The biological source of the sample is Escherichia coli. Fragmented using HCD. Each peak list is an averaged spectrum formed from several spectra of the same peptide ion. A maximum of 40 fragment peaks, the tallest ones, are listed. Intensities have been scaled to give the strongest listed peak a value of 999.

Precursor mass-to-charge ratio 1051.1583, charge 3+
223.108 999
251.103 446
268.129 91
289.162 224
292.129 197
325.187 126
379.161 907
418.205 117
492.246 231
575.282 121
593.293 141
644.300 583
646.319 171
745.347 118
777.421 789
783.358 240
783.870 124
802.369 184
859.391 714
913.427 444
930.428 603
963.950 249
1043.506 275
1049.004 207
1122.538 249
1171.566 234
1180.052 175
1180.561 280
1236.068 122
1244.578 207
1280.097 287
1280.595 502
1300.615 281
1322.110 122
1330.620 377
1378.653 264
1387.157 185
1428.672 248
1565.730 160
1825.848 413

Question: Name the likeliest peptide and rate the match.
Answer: SYQLTAEDFGLTPYHQEQLAGGTPEENR (confidence 0.99)

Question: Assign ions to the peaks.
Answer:
m/z 223.108: a2
m/z 251.103: b2
m/z 289.162: y2
m/z 292.129: int. YQ
m/z 379.161: b3
m/z 418.205: y3
m/z 492.246: b4
m/z 575.282: b5-H2O
m/z 593.293: b5
m/z 644.300: y5
m/z 646.319: b6-H2O
m/z 745.347: y6
m/z 802.369: y7
m/z 859.391: y8
m/z 913.427: y16^2
m/z 930.428: y9
m/z 963.950: y17^2
m/z 1043.506: y10
m/z 1049.004: y19^2
m/z 1122.538: y20^2
m/z 1171.566: y11
m/z 1180.052: y21^2
m/z 1180.561: y21^2 isotope
m/z 1236.068: y22-NH3^2
m/z 1244.578: y22^2
m/z 1280.097: y23^2
m/z 1280.595: y23^2 isotope
m/z 1300.615: y12
m/z 1322.110: y24-NH3^2
m/z 1330.620: y24^2
m/z 1378.653: y25-NH3^2
m/z 1387.157: y25^2
m/z 1428.672: y13
m/z 1565.730: y14
m/z 1825.848: y16